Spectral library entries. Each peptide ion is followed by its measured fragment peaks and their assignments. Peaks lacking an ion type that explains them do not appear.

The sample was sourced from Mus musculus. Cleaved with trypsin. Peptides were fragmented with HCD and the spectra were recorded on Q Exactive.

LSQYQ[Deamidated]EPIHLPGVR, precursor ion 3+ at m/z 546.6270
136.075 | 0.516 "Imm-Y"
158.092 | 0.137 "y1-17"
173.128 | 0.237 "a2"
175.118 | 1.000 "y1"
201.122 | 0.521 "b2"
339.704 | 0.209 "y6^2+"
428.259 | 0.791 "y4"
444.772 | 0.196 "y8^2+"
500.285 | 0.125 "y9-18^2+"
541.342 | 0.395 "y5"
655.347 | 0.173 "y11^2+"
678.408 | 0.320 "y6"
710.863 | 0.121 "y12-17^2+"
888.535 | 0.574 "y8"
1017.572 | 0.137 "y9"
1146.616 | 0.104 "y10"
Conf.: confident

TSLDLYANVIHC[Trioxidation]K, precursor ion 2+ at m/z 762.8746
110.071 | 0.293 "Imm-H"
129.102 | 0.470 "y1-18"
130.086 | 0.145 "y1-17"
136.075 | 0.478 "Imm-Y"
147.112 | 0.239 "y1"
161.091 | 0.201 "a2"
189.086 | 0.345 "b2"
284.159 | 0.225 "b3-18"
298.106 | 0.205 "y2"
316.149 | 0.151 "SLD internal"
399.188 | 0.073 "b4-18"
417.197 | 0.365 "b4"
435.163 | 1.000 "y3"
548.247 | 0.556 "y4"
832.393 | 0.456 "y7"
995.457 | 0.310 "y8"
1108.537 | 0.061 "y9"
Conf.: probable

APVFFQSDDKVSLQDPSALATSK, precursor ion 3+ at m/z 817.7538
169.097 | 0.511 "b2"
234.143 | 0.091 "y2"
268.166 | 0.340 "b3"
335.192 | 0.103 "y3"
344.194 | 0.193 "PVF internal"
387.238 | 0.087 "a4"
406.227 | 0.168 "y4"
415.235 | 0.197 "b4"
619.321 | 0.096 "PVFFQ internal"
774.435 | 1.000 "y8"
879.409 | 0.224 "b16-17^2+"
881.443 | 0.184 "y17^2+"
889.460 | 0.282 "y9"
1007.452 | 0.092 "b9"
1017.514 | 0.256 "y10"
1019.014 | 0.095 "y19^2+"
1092.544 | 0.190 "y20^2+"
1130.598 | 0.082 "y11"
1217.633 | 0.316 "y12"
Conf.: confident

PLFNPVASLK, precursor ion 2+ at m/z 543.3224
84.081 | 0.192 "Imm-K-17"
86.097 | 1.000 "Imm-L/I"
87.056 | 0.032 "Imm-N"
120.081 | 0.767 "Imm-F"
129.102 | 0.358 "y1-18"
130.086 | 0.141 "y1-17"
147.112 | 0.185 "y1"
169.133 | 0.073 "PV-28 internal"
173.128 | 0.110 "SL-28 internal"
183.113 | 0.026 "SL-18 internal"
183.149 | 0.712 "a2"
197.128 | 0.041 "PV internal"
201.123 | 0.032 "SL internal"
211.143 | 0.407 "b2"
260.195 | 0.039 "y2"
262.119 | 0.041 "FN internal"
268.165 | 0.038 "PVA internal"
311.169 | 0.043 "NPV internal"
382.204 | 0.035 "NPVA internal"
418.264 | 0.110 "y4"
472.252 | 0.090 "b4"
614.383 | 0.320 "y6"
728.425 | 0.117 "y7"
875.491 | 0.319 "y8"
988.571 | 0.122 "y9"
Conf.: confident